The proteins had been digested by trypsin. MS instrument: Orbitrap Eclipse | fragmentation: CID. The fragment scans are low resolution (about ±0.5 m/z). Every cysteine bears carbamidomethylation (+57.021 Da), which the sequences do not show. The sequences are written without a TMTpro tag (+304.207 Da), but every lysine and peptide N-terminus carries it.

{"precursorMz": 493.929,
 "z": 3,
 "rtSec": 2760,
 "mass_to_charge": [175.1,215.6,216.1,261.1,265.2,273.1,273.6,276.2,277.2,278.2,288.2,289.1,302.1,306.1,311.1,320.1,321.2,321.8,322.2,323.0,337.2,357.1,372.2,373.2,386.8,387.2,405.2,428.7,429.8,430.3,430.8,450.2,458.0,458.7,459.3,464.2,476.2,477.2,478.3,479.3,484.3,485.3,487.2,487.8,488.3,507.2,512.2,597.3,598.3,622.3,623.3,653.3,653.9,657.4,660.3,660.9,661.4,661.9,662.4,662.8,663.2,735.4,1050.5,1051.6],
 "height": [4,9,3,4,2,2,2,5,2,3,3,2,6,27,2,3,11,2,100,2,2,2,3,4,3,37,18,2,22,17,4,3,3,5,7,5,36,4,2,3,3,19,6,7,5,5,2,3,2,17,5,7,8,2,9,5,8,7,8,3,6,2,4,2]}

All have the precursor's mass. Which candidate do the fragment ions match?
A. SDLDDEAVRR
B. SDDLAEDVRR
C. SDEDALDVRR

Candidate B, SDDLAEDVRR.

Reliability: secure
Assigned peaks: 175.1: y1; 215.6: y3²⁺; 373.2: y6²⁺; 429.8: y7²⁺; 430.3: y3; 479.3: a2; 487.2: y8²⁺; 507.2: b2; 622.3: b3; 623.3: b3 M+1; 653.3: b9²⁺; 735.4: b4; 1050.5: b7; 1051.6: b7 M+1